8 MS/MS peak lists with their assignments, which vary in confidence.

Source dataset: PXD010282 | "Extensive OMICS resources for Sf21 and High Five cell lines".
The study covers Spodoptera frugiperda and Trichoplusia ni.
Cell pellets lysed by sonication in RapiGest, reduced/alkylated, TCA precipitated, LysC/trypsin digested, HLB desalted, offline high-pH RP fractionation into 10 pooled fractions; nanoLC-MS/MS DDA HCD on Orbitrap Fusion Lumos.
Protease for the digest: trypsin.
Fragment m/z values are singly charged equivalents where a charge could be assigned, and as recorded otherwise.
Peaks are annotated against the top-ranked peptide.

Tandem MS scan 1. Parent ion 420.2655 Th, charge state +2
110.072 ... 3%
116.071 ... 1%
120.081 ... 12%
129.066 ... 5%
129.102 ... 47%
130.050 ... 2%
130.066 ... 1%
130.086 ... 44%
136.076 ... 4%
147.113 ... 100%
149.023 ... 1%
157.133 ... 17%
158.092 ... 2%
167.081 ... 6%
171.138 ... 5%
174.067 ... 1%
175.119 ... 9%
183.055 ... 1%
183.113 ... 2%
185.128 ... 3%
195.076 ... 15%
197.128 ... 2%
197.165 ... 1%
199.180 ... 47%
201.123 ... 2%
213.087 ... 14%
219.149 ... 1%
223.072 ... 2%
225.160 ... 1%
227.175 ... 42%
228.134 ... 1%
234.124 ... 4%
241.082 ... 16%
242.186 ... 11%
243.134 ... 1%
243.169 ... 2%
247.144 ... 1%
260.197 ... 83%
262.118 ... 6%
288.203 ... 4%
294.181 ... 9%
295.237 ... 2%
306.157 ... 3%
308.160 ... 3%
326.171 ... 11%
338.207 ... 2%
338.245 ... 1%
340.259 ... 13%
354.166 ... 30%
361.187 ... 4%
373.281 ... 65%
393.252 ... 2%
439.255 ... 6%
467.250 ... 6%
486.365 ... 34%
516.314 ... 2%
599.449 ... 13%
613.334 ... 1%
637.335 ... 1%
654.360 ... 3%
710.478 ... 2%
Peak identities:
147.11 y1 +K
260.20 y2 +I
373.28 y3 +I
486.37 y4 +L
599.45 y5 +I
710.48 y6 +E[-18.0106]
241.08 b2 +EE[-18.0106]
354.17 b3 +I
467.25 b4 +L
129.10 y1-H2O
130.09 y1-NH3
242.19 y2-H2O
243.17 y2-NH3
223.07 b2-H2O
213.09 a2
326.17 a3
439.26 a4
199.18 internal IL-CO
227.18 internal IL
338.21 internal E[-18.0106]IL
340.26 internal ILI
Candidate peptides: {"EE[-18.0106]ILIIK": 0.50, "E[-18.0106]EILIIK": 0.30}
Precursor neutral mass: 838.516 Da

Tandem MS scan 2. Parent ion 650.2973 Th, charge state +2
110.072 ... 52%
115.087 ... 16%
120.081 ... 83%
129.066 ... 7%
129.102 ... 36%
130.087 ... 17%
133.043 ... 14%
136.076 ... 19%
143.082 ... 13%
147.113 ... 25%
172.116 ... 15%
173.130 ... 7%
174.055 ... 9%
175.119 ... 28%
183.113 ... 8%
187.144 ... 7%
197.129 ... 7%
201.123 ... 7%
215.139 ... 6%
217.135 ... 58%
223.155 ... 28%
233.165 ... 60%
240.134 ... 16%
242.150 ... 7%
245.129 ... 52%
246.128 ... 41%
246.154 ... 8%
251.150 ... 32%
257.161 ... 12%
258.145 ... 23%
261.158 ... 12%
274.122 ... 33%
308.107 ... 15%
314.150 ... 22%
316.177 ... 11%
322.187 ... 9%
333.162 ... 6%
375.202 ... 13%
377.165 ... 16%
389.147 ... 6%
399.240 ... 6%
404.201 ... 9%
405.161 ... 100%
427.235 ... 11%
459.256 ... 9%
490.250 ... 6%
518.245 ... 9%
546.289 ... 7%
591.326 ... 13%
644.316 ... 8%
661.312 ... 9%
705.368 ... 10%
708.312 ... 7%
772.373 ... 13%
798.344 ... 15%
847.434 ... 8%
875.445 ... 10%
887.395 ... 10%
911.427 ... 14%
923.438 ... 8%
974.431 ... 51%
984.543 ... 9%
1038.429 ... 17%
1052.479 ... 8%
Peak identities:
175.12 y1 +R
246.15 y2 +A
375.20 y3 +E
708.31 y5 +WM[+15.9949]
1038.43 y8 +SDQ
261.16 b2 +FI
644.32 y5-CH4SO
772.37 y6-CH4SO
887.40 y7-CH4SO
974.43 y8-CH4SO
233.17 a2
120.08 Imm-F
Candidate peptides: {"FISDQWM[+15.9949]EAR at M+1": 0.55, "FISDQW[+15.9949]MEAR at M+1": 0.05}
Precursor neutral mass: 1298.580 Da (M+1 peak)

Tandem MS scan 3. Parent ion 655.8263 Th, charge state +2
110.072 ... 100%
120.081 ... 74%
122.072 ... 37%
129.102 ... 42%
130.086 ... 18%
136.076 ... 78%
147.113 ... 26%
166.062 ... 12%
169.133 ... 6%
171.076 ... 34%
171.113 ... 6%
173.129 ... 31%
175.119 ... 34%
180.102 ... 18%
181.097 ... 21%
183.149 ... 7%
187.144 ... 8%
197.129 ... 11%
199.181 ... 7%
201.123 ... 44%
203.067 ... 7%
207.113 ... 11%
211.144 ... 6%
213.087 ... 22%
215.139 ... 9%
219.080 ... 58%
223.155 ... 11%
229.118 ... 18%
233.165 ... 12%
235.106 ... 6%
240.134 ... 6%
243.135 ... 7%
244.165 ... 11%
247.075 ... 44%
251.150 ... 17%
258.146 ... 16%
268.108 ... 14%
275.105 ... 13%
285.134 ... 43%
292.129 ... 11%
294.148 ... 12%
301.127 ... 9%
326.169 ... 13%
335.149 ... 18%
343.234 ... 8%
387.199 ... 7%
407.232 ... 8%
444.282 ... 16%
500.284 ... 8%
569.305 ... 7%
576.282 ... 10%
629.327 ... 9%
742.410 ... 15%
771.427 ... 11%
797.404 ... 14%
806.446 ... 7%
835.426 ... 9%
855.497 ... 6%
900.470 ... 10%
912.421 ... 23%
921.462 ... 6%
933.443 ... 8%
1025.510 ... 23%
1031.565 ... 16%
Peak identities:
175.12 y1 +R
335.15 y2 +C[+57.0215]
797.40 y6
912.42 y7 +D
1025.51 y8 +I
285.13 b2 +FH
110.07 Imm-H
120.08 Imm-F
136.08 Imm-Y
Candidate peptides: {"FHIDYSVLC[+57.0215]R at M+1": 0.98}
Modified residues: carbamidomethylation on C9
Elemental formula: C59H88N16O16S
Monoisotopic mass: 1308.6285 Da
Share of listed intensity explained: 33%
Precursor neutral mass: 1309.638 Da (M+1 peak)
Stretches of unproven order: F1-H2, Y5-L8

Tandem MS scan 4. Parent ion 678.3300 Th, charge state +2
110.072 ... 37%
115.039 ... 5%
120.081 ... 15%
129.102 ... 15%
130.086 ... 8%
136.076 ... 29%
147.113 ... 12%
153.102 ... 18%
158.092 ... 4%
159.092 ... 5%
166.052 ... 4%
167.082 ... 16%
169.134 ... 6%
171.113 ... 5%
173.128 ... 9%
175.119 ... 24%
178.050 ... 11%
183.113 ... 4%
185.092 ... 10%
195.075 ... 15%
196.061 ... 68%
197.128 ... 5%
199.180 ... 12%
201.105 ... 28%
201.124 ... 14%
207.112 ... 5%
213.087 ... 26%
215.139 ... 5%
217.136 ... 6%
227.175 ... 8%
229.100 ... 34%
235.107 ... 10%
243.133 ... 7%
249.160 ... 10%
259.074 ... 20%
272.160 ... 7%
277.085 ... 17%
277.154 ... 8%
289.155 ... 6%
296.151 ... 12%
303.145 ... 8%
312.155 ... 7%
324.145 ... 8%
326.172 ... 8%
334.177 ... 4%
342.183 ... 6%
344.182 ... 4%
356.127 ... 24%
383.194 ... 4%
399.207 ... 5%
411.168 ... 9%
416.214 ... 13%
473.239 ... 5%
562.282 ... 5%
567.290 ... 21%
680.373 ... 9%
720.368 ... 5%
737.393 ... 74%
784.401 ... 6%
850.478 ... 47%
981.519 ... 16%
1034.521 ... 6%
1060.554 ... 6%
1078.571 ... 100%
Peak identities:
175.12 y1 +R
567.29 y5
680.37 y6 +L
737.39 y7 +G
850.48 y8 +I
981.52 y9 +M
1078.57 y10 +P
277.09 b2 +EM[+15.9949]
158.09 y1-NH3
720.37 y7-NH3
1060.55 y10-H2O
213.09 b2-CH4SO
259.07 b2-H2O
356.13 b3-H2O
171.11 internal IG
201.11 internal PM-CO
207.11 internal YA-CO
229.10 internal PM
235.11 internal YA
272.16 internal LGT
342.18 internal PMI
399.21 internal PMIG
136.08 Imm-Y
Candidate peptides: {"EM[+15.9949]PMIGLGTYAR at M+1": 0.99}
Modified residues: oxidation on M2
Elemental formula: C58H95N15O18S2
Monoisotopic mass: 1353.6421 Da
Share of listed intensity explained: 54%
Taxon: Spodoptera frugiperda
Precursor neutral mass: 1354.645 Da (M+1 peak)
Stretches of unproven order: E1-M2, G8-A11

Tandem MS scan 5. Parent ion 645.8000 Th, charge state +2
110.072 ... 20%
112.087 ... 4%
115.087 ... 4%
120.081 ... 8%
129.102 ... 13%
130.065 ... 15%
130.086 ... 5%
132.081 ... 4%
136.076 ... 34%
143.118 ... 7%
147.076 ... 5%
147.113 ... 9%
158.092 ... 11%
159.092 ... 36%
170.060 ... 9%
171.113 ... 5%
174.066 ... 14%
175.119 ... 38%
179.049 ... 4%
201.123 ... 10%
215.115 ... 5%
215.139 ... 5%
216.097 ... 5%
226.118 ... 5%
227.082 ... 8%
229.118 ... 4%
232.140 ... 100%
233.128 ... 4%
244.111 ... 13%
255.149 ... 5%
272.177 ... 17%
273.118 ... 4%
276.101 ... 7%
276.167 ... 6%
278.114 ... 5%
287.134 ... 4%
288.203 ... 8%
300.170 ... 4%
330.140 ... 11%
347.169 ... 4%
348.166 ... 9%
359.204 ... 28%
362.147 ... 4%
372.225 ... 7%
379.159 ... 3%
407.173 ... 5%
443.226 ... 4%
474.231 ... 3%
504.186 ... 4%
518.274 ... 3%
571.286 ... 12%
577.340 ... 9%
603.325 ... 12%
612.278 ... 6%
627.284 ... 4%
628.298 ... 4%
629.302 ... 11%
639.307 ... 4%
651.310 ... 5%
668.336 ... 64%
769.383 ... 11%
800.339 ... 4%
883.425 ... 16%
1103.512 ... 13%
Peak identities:
175.12 y1 +R
359.20 y3 +SP
474.23 y4 +D
571.29 y5 +P
668.34 y6 +P
769.38 y7 +T
883.43 y8 +N
1103.51 y10 +GY
244.11 b2 +WG
407.17 b3 +Y
158.09 y1-NH3
651.31 y6-NH3
504.19 b4-NH3
216.10 internal NT
278.11 internal YN
379.16 internal YNT
112.09 Imm-R-NH3
136.08 Imm-Y
159.09 Imm-W
Candidate peptides: {"WGYNTPPDSPR at M+1": 0.99}
Modified residues: none
Elemental formula: C58H80N16O18
Monoisotopic mass: 1288.5836 Da
Share of listed intensity explained: 43%
Precursor neutral mass: 1289.585 Da (M+1 peak)
Stretches of unproven order: S9-P10

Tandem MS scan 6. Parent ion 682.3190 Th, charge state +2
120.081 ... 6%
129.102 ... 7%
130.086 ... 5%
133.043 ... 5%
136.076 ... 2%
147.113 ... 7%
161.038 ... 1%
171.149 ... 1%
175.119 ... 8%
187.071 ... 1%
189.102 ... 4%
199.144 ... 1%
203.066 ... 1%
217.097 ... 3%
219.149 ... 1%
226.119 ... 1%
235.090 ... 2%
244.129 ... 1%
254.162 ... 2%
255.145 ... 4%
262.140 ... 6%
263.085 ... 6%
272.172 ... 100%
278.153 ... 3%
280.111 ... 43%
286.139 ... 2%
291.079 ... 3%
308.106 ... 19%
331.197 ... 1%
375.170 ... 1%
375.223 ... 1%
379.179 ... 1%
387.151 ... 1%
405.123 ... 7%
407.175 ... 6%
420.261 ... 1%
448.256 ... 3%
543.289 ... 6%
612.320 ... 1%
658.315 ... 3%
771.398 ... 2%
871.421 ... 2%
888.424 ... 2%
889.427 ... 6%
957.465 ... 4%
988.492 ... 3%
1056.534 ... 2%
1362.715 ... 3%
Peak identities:
175.12 y1 +R
272.17 y2 +P
543.29 y5 +GVD
658.32 y6 +N[+0.9840]
771.40 y7 +I
957.47 y9 +GE
1056.53 y10 +V
308.11 b2 +C[+57.0215]F
407.18 b3 +V
254.16 y2-H2O
255.15 y2-NH3
133.04 a1
280.11 a2
379.18 a3
187.07 internal GE
286.14 internal VGE
387.15 internal N[+0.9840]GVD
120.08 Imm-F
Candidate peptides: {"C[+57.0215]FVGEIN[+0.9840]GVDPR": 0.99}
Modified residues: carbamidomethylation on C1 and deamidation on N7
Elemental formula: C58H90N16O20S
Monoisotopic mass: 1362.6238 Da
Share of listed intensity explained: 71%
Precursor neutral mass: 1362.623 Da
Stretches of unproven order: C1-F2, G4-E5, G8-D10

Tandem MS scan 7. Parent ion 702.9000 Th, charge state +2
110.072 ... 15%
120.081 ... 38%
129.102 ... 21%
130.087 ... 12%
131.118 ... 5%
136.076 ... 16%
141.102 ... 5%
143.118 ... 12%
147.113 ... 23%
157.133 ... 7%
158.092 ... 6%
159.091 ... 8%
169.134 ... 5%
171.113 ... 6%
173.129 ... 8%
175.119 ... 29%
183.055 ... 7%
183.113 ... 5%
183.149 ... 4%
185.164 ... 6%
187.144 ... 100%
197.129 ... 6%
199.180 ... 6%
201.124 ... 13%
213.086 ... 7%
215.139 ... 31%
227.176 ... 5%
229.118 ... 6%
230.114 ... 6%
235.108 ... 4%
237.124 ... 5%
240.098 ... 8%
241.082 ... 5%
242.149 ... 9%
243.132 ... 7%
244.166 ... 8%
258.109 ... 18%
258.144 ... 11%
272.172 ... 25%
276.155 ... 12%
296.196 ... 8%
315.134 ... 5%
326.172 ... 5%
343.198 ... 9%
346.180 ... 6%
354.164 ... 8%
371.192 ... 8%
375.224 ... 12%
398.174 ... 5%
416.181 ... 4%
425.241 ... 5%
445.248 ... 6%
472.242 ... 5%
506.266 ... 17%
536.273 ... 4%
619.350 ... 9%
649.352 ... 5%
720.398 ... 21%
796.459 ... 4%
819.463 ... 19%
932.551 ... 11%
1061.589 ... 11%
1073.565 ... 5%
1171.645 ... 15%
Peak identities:
147.11 y1 +K
276.16 y2 +E
375.22 y3 +V
506.27 y4 +M
619.35 y5 +L
720.40 y6 +T
819.46 y7 +V
932.55 y8 +L
1061.59 y9 +E
215.14 b2 +TL
343.20 b3 +Q
472.24 b4 +E
129.10 y1-H2O
130.09 y1-NH3
258.14 y2-H2O
1171.65 y10-H2O
197.13 b2-H2O
326.17 b3-NH3
187.14 a2
173.13 internal VT-CO
183.11 internal VT-H2O
201.12 internal VT
229.12 internal VE
230.11 internal QE-CO
240.10 internal QE-H2O
242.15 internal LQ
243.13 internal EL
258.11 internal QE
346.18 internal TLM
371.19 internal LQE
445.25 internal VTLM
Candidate peptides: {"TLQELVTLMVEK at M+1": 0.90}
Modified residues: none
Elemental formula: C62H110N14O20S
Monoisotopic mass: 1402.7742 Da
Share of listed intensity explained: 61%
Precursor neutral mass: 1403.785 Da (M+1 peak)
Stretches of unproven order: T1-L2

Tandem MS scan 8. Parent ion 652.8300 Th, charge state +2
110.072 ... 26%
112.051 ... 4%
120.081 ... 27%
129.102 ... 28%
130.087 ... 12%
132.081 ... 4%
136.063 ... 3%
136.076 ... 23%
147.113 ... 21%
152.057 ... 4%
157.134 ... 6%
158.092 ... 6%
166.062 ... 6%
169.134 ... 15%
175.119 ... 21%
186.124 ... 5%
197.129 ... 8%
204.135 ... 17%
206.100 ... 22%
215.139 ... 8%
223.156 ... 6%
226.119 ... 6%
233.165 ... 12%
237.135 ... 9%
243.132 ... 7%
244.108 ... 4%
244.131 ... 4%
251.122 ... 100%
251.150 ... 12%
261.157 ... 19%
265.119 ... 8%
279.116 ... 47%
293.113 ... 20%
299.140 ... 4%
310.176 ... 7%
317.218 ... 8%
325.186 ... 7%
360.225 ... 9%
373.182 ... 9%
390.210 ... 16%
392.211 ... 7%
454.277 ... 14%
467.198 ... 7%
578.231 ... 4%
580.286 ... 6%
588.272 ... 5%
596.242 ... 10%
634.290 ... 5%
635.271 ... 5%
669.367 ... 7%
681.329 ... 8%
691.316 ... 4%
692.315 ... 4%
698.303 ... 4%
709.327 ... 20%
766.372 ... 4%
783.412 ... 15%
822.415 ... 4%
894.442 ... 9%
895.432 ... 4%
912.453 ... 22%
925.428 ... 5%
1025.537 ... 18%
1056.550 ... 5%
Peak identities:
147.11 y1 +K
204.14 y2 +G
317.22 y3 +I
454.28 y4 +H
669.37 y6 +SQ
783.41 y7 +N
392.21 y7++
912.45 y8 +E
1025.54 y9 +I
279.12 b2 +MF
129.10 y1-H2O
130.09 y1-NH3
186.12 y2-H2O
894.44 y8-H2O
895.43 y8-NH3
251.12 a2
215.14 internal IE-CO
223.16 internal HI-CO
243.13 internal IE
251.15 internal HI
467.20 internal NSQH
110.07 Imm-H
120.08 Imm-F
Candidate peptides: {"MFIENSQHIGK at M+1": 0.99}
Modified residues: none
Elemental formula: C57H90N16O17S
Monoisotopic mass: 1302.6391 Da
Share of listed intensity explained: 55%
Precursor neutral mass: 1303.645 Da (M+1 peak)
Stretches of unproven order: M1-F2, S6-Q7